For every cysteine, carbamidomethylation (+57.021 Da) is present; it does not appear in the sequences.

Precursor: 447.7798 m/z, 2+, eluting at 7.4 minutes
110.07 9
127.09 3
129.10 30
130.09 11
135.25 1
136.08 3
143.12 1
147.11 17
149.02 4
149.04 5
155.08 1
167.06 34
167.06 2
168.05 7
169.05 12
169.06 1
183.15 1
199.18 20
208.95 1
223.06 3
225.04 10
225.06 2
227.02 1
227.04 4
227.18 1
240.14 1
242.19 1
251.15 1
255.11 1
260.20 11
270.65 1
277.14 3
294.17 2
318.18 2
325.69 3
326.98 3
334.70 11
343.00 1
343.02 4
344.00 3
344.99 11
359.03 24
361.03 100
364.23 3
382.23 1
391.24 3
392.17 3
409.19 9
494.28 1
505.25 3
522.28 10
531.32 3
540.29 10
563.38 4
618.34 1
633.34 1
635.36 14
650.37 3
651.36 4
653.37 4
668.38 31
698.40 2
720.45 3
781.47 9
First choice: IIHRDLK, probability 0.35; alternatively LIHRDIK, probability 0.35; alternatively ILHRDLK, probability 0.05; alternatively LIHRDLK, probability 0.05; alternatively anything else, probability 0.20
Leucine and isoleucine cannot be told apart here.
Measured neutral mass: 893.545 Da
Peak labels (first sequence):
147.11,y1
260.20,y2
531.32,y4
668.38,y5
334.70,y5++
781.47,y6
391.24,y6++
227.18,b2
364.23,b3
635.36,b5
318.18,b5++
129.10,y1-H2O
130.09,y1-NH3
242.19,y2-H2O
650.37,y5-H2O
651.36,y5-NH3
325.69,y5-H2O++
382.23,y6-H2O++
618.34,b5-NH3
199.18,a2
409.19,internal-HRD
522.28,internal-IHRD
110.07,immonium H

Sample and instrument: Source species: Mus musculus. Conditions of this sample: fraction: SAX fraction pH 11. For digestion, trypsin was used. The fragmentation method was HCD.